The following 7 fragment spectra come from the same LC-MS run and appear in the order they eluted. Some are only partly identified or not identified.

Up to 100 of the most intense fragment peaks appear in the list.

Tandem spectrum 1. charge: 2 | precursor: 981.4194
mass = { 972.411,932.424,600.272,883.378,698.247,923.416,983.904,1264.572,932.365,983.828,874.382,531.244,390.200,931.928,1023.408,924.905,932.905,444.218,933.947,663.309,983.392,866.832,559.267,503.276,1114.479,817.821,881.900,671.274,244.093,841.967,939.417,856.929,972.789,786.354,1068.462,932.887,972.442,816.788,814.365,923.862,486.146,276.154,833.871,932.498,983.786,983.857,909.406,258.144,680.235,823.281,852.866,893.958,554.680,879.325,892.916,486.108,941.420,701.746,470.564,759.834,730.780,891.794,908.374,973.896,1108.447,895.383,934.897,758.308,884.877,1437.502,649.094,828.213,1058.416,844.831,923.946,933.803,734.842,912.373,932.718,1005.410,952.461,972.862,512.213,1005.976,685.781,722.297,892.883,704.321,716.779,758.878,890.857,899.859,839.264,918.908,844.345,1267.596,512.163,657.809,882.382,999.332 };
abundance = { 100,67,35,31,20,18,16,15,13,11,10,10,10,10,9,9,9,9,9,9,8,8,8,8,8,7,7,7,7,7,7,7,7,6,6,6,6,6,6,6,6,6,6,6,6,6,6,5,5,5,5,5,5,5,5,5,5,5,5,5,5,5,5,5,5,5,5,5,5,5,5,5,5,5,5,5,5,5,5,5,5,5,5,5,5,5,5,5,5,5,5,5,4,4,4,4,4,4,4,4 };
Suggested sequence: EASRSS(+79.97)PVEFEC(+57.02)INEK
How sure: 0.95
Marked peaks: 276.154 = y2 +EK | 390.200 = y3 +N | 503.276 = y4 +I | 663.309 = y5 +C(+57.02) | 939.417 = y7 +FE | 1068.462 = y8 +E | 1264.572 = y10 +PV | 444.218 = b4 | 531.244 = b5 +S | 698.247 = b6 +S(+79.97) | 1023.408 = b9 +PVE | 512.213 = b9++ | 908.374 = b15++ | 258.144 = y2-H2O | 600.272 = b6-H3PO4 | 680.235 = b6-H2O | 1005.410 = b9-H2O | 899.859 = b15-NH3++ | 932.424 = p-H3PO4++ | 972.411 = p-H2O++

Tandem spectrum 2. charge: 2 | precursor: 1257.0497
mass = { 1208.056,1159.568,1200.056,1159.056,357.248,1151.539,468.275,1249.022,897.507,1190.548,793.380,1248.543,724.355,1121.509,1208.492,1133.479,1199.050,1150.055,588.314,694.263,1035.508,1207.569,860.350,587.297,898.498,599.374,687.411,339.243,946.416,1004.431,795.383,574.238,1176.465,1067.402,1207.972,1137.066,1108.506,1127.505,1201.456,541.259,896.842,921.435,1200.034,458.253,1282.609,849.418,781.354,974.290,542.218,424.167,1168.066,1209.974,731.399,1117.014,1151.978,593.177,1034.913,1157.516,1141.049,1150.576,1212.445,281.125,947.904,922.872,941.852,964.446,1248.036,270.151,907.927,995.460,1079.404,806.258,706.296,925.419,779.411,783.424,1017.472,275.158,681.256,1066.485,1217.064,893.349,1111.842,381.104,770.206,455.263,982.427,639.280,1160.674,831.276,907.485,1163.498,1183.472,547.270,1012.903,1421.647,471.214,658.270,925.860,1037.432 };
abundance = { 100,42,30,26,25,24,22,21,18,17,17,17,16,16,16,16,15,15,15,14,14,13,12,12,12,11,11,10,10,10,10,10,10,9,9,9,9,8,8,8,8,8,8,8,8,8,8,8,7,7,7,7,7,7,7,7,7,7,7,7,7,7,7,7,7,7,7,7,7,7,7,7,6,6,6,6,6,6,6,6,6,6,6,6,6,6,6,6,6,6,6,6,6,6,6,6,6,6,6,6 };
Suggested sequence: ISEKEHS(+79.97)LEDNSS(+79.97)PNSLEPLK
How sure: 0.75
Runners-up: ISEKEHS(+79.97)LEDNS(+79.97)SPNSLEPLK [0.20]
Marked peaks, taking the likeliest candidate: 357.248 = y3 +PLK | 599.374 = y5 +LE | 897.507 = y8 +PNS | 1151.539 = y10 +SS(+79.97) | 458.253 = b4 | 587.297 = b5 +E | 724.355 = b6 +H | 1004.431 = b8 +S(+79.97)L | 1133.479 = b9 +E | 468.275 = y4-H2O | 783.424 = y7-NH3 | 1282.609 = y12-H3PO4 | 793.380 = b7-H3PO4 | 1035.508 = b9-H3PO4 | 1208.056 = p-H3PO4++ | 1248.036 = p-H2O++ | 1248.543 = p-NH3++ | 541.259 = internal-PNSLE

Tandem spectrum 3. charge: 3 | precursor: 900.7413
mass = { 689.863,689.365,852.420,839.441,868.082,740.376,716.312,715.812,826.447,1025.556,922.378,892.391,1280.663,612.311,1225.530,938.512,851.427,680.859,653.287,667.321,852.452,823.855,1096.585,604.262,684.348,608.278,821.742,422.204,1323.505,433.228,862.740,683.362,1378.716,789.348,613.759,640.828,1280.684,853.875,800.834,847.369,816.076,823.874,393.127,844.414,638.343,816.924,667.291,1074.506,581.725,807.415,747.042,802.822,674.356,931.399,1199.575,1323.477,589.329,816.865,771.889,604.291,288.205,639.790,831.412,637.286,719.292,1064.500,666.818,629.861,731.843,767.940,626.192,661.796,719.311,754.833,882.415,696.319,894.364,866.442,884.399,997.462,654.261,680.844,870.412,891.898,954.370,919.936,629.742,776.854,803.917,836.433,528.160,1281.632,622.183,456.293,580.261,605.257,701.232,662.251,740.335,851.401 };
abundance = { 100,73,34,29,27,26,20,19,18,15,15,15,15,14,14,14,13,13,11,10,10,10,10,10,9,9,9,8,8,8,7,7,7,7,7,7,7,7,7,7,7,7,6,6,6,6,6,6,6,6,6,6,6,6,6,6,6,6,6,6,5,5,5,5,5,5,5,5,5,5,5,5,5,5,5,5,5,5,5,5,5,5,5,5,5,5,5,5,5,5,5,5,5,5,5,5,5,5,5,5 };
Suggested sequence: S(+79.97)RS(+79.97)PLDKDTYPPSASVVGASVGGHR
How sure: 0.85
Marked peaks: 612.311 = y6 | 683.362 = y7 +A | 740.376 = y8 +G | 839.441 = y9 +V | 938.512 = y10 +V | 1025.556 = y11 +S | 1096.585 = y12 +A | 1280.663 = y14 +PS | 640.828 = y14++ | 689.365 = y15++ +P | 701.232 = b5 | 1323.505 = b10 | 662.251 = b10++ | 802.822 = b13++ +PPS | 931.399 = b16++ +ASV | 680.859 = y15-NH3++ | 870.412 = y18-NH3++ | 393.127 = b3-H3PO4 | 1225.530 = b10-H3PO4 | 661.796 = b11-H3PO4++ | 789.348 = b14-H3PO4++ | 882.415 = b16-H3PO4++ | 922.378 = b16-H2O++ | 868.082 = p-H3PO4+++ | 689.863 = y15++ isotope

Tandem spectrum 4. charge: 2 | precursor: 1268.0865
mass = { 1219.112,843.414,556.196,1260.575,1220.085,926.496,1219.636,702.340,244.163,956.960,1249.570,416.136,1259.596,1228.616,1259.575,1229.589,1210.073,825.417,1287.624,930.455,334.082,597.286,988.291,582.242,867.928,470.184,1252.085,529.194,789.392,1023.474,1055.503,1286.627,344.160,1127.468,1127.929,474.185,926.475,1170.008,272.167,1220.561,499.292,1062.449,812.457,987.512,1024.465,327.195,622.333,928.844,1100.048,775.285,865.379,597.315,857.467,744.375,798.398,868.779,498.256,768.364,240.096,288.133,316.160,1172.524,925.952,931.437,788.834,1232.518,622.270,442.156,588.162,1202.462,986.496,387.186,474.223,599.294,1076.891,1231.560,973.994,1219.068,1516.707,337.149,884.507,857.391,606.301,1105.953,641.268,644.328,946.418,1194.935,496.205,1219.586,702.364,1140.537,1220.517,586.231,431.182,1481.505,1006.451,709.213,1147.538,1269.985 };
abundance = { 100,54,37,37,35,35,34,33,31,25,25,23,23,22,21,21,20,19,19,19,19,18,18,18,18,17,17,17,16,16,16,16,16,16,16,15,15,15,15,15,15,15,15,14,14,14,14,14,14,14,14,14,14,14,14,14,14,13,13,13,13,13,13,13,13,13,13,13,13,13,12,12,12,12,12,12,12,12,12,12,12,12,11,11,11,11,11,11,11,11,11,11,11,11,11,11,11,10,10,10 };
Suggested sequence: NAASFPLRS(+79.97)PQPVC(+57.02)SPAGSEGTPK
How sure: 0.90
Marked peaks: 244.163 = y2 +PK | 843.414 = y9 | 930.455 = y10 +S | 1286.627 = y13 +PVC(+57.02) | 344.160 = b4 | 857.467 = b8 | 1024.465 = b9 +S(+79.97) | 1249.570 = b11 +PQ | 825.417 = y9-H2O | 1172.524 = y12-NH3 | 973.994 = y19-H3PO4++ | 240.096 = b3-NH3 | 926.475 = b9-H3PO4 | 1006.451 = b9-H2O | 1231.560 = b11-H2O | 316.160 = a4 | 1219.112 = p-H3PO4++ | 1259.575 = p-NH3++ | 1287.624 = y13 isotope

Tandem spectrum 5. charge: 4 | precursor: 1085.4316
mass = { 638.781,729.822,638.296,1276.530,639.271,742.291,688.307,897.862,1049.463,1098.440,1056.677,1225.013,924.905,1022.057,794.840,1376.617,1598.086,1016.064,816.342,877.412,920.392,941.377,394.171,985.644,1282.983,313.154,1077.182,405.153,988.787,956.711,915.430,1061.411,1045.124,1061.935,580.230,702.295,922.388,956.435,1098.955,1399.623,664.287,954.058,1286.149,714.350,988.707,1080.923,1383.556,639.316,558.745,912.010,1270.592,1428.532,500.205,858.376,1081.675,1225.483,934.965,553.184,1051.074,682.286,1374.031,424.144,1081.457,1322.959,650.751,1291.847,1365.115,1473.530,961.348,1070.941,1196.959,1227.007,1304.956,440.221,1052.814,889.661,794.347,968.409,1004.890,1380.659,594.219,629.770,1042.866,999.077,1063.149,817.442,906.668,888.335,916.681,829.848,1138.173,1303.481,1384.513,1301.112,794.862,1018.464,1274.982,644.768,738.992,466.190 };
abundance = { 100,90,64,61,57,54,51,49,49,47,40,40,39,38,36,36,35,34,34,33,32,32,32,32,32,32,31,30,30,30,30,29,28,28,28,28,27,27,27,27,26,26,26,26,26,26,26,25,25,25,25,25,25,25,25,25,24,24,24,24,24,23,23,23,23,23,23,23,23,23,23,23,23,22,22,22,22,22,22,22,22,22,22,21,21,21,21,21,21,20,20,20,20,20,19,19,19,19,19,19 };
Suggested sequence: (-17.03)-QPQENTTHVEEVTEAGDSEGEQS(+79.97)YFVS(+79.97)TPDEHPGGHDR
How sure: 0.15
Runners-up: (-17.03)-QPQENTTHVEEVTEAGDSEGEQS(+79.97)YFVST(+79.97)PDEHPGGHDR [0.15]; (-17.03)-QPQENTTHVEEVTEAGDSEGEQSY(+79.97)FVST(+79.97)PDEHPGGHDR [0.15]; (-17.03)-QPQENTTHVEEVTEAGDSEGEQSY(+79.97)FVS(+79.97)TPDEHPGGHDR [0.10]
Marked peaks, taking the likeliest candidate: 638.296 = y6 | 558.745 = y10++ | 1384.513 = y12 +S(+79.97)T | 742.291 = y13++ +V | 1303.481 = y22++ | 888.335 = y23+++ +G | 912.010 = y24+++ +A | 988.707 = y26+++ +TE | 1291.847 = y34+++ | 466.190 = b4 | 580.230 = b5 +N | 1018.464 = b9 | 1276.530 = b11 +EE | 638.781 = b11++ | 688.307 = b12++ +V | 924.905 = b17++ | 968.409 = b18++ +S | 1196.959 = y21-H3PO4++ | 1282.983 = y23-H3PO4++ | 1322.959 = y23-H2O++ | 1473.530 = y26-H2O++ | 629.770 = b11-H2O++ | 729.822 = b13-H2O++ | 794.347 = b14-H2O++ | 794.840 = b14-NH3++ | 858.376 = b16-H2O++ | 1080.923 = p-H2O++++

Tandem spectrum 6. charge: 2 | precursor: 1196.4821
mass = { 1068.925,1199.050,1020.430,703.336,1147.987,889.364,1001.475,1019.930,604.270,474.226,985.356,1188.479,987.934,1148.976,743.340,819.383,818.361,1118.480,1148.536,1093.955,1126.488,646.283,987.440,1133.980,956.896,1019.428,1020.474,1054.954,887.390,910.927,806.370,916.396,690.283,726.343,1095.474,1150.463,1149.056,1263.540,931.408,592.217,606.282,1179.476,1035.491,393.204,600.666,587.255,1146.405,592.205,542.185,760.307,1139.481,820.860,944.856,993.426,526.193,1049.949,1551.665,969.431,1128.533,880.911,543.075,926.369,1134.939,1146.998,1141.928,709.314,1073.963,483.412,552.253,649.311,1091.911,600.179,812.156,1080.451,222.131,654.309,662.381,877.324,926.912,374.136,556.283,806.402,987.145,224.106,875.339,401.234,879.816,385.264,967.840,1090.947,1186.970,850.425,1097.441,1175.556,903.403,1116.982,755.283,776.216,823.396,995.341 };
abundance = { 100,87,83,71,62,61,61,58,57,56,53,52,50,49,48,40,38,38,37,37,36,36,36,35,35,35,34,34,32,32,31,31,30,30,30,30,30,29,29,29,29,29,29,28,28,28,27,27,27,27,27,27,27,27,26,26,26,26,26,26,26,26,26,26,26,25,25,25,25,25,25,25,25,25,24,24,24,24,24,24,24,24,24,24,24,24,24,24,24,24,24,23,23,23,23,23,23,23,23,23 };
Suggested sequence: ANAPEM(+15.99)LSDGEYIS(+79.97)DVEEGNR
How sure: 0.90
Marked peaks: 604.270 = y5 | 703.336 = y6 +V | 818.361 = y7 +D | 985.356 = y8 +S(+79.97) | 743.340 = b7 | 887.390 = y8-H3PO4 | 1551.665 = y14-H3PO4 | 1019.428 = y18-H3PO4++ | 1054.954 = y19-H3PO4++ | 1019.930 = y18-H3PO4++ isotope | 1020.430 = y18-H3PO4++ 2nd isotope

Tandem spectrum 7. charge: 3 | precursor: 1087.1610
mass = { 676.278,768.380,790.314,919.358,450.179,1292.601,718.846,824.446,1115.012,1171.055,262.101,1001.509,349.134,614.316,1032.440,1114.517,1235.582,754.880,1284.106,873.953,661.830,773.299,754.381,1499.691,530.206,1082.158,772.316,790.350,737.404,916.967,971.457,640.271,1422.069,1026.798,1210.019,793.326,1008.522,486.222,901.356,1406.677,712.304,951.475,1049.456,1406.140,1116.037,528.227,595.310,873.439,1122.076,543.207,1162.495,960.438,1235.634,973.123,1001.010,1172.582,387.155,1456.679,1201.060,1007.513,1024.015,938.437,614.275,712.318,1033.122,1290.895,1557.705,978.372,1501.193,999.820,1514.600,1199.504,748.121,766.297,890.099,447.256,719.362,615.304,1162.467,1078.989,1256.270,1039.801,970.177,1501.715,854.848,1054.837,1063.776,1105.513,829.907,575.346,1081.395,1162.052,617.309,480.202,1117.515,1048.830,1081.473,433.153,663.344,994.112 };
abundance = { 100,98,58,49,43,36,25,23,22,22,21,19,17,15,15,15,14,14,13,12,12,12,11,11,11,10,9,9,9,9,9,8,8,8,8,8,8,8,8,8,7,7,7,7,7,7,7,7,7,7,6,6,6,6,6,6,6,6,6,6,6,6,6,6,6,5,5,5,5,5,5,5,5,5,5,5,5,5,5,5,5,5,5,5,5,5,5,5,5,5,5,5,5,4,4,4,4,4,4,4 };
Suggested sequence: SPSDVKPLPSPDTDVPLSS(+79.97)VEIENPETSDQ
How sure: 0.70
Runners-up: SPSDVKPLPSPDTDVPLS(+79.97)SVEIENPETSDQ [0.30]
Marked peaks, taking the likeliest candidate: 262.101 = y2 +DQ | 349.134 = y3 +S | 450.179 = y4 +T | 676.278 = y6 +PE | 790.314 = y7 +N | 919.358 = y8 +E | 1032.440 = y9 +I | 1514.600 = y13 | 387.155 = b4 | 486.222 = b5 +V | 614.316 = b6 +K | 824.446 = b8 +PL | 1008.522 = b10 +PS | 718.846 = b14++ | 768.380 = b15++ +V | 873.439 = b17++ +PL | 916.967 = b18++ +S | 1114.517 = b21++ +S(+79.97)VE | 1171.055 = b22++ +I | 1235.582 = b23++ +E | 1292.601 = b24++ +N | 1499.691 = b28++ | 433.153 = y4-NH3 | 772.316 = y7-H2O | 773.299 = y7-NH3 | 901.356 = y8-H2O | 951.475 = b19-H3PO4++ | 1001.010 = b20-H3PO4++ | 1105.513 = b21-H2O++ | 1122.076 = b22-H3PO4++ | 1162.052 = b22-H2O++ | 1284.106 = b24-NH3++ | 1081.473 = p-NH3+++ | 528.227 = internal-PDTDV | 530.206 = internal-PETSD | 1115.012 = b21++ isotope

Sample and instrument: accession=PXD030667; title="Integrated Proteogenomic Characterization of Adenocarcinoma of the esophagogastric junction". The sample is from Homo sapiens. Digest: trypsin. These spectra were measured on autoflex.